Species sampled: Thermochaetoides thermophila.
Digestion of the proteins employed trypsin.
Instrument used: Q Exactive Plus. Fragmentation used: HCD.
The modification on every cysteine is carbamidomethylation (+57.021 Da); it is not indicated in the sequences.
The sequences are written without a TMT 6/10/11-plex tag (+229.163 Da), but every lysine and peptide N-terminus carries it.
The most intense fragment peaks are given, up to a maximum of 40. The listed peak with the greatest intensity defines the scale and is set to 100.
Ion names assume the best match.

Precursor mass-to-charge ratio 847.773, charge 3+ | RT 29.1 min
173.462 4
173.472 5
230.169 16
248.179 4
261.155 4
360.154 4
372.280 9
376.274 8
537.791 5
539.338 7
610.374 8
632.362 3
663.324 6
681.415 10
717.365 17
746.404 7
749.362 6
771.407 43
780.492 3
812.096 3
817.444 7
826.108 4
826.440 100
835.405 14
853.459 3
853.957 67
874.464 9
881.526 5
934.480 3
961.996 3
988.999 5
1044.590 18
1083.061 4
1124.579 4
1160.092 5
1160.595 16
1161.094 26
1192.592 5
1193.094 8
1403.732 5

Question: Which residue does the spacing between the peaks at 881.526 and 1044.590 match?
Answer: The residue matching the gap of 163.064 is tyrosine (Y), residue mass 163.063.

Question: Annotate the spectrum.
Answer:
376.27  y1 +K
539.34  y2 +Y
610.37  y3 +A
681.42  y4 +A
881.53  y6 +TV
1044.59  y7 +Y
1403.73  y10 +PFD
853.96  y12 2+ +FR
962.00  y14 2+ +TD
1083.06  y16 2+ +IE
835.41  b5
749.36  b10 2+
771.41  b5-CH4SO
826.44  precursor-CH4SO 3+
360.15  internal PFD
230.17  intact tag

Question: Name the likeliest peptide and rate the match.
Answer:
* M[+15.9949]IETDFRPFDYTVAAYK, 0.99

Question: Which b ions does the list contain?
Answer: b5 and b10.

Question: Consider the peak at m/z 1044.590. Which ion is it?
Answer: The ion at m/z 1044.590 is y7, corresponding to the last 7 residues (YTVAAYK), charge 1+.

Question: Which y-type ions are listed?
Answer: y1, y2, y3, y4, y6, y7, y10, y12, y14 and y16.